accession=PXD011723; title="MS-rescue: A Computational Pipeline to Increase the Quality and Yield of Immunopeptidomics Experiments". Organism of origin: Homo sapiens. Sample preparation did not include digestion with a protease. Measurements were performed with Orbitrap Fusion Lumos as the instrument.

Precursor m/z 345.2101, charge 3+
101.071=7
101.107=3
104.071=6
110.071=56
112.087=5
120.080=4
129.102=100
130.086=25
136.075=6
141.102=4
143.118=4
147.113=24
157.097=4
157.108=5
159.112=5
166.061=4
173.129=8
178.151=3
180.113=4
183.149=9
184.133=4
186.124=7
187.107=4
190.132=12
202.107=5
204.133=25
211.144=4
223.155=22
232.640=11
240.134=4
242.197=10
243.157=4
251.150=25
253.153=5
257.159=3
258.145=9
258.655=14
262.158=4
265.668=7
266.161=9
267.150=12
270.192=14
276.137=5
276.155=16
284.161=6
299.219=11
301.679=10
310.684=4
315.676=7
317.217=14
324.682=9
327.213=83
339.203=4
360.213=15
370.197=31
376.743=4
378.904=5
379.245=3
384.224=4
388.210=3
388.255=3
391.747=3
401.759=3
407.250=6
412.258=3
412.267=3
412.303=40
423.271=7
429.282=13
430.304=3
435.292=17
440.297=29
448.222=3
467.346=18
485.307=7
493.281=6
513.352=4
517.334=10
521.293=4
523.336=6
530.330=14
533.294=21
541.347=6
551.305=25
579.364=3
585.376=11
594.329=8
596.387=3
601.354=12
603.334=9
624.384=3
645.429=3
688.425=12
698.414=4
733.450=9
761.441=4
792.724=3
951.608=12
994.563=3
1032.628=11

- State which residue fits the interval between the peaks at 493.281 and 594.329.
  The two peaks differ by 101.048; this matches threonine (T), residue mass 101.048.

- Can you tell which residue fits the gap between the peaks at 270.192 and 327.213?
  Between the peaks lies a gap of 57.021, matching glycine (G), for which the residue mass is 57.021.

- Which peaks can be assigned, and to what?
  147.11 [y1+ +K] | 493.28 [y4+ +M[Oxidation]KA] | 594.33 [y5+ +T] | 270.19 [b2+ +RL] | 327.21 [b3+ +G] | 440.30 [b4+ +I] | 541.35 [b5+ +T] | 129.10 [y1-H2O+] | 130.09 [y1-NH3+] | 429.28 [y4-CH4SO+] | 530.33 [y5-CH4SO+] | 423.27 [b4-NH3+] | 523.34 [b5-H2O+] | 624.38 [b6-CH4SO+] | 242.20 [a2+] | 299.22 [a3+] | 412.30 [a4+] | 513.35 [a5+] | 339.20 [prec-H2O+++] | 448.22 [int TM[Oxidation]KA] | 101.11 [imm. K] | 112.09 [imm. R-NH3]

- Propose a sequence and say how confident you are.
  RLGITM[Oxidation]KAK
Confidence in the match: 98%
Probably co-isolated: HIHKSLIGK, 3+, precursor 344.88. Ions: 204.13 [y2+] | 251.15 [b2+] | 317.22 [y3+] | 388.21 [b3+] | 430.30 [y4+] | 517.33 [y5+] | 603.33 [b5+] | 645.43 [y6+]